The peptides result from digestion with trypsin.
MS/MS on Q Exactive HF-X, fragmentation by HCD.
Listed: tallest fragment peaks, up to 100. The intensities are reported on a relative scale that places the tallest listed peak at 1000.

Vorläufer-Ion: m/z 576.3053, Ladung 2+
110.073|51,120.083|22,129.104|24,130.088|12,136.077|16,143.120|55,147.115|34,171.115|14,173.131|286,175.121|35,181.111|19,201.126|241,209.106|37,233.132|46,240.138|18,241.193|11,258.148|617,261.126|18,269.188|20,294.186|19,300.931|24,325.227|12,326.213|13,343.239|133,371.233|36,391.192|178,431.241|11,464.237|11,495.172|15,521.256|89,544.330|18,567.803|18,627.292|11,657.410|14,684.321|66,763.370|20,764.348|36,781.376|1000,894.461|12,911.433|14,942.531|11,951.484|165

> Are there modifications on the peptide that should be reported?
No reportable modification.

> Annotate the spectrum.
y1 +R	175.121
y4 +SAM	464.237
y5 +G	521.256
y6 +Y	684.321
y7 +P	781.376
y7++	391.192
y8 +L	894.461
y9 +G	951.484
b2 +SL	201.126
b3 +G	258.148
b4 +L	371.233
y7-H2O	763.370
y7-NH3	764.348
b3-H2O	240.138
a2	173.131
a4	343.239
int LG-CO	143.120
int LG	171.115
int PY-CO	233.132
int PY	261.126
imm(Y)	136.077

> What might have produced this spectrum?
1. SLGLPYGSAMR, 99%

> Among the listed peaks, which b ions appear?
b2, b3 and b4.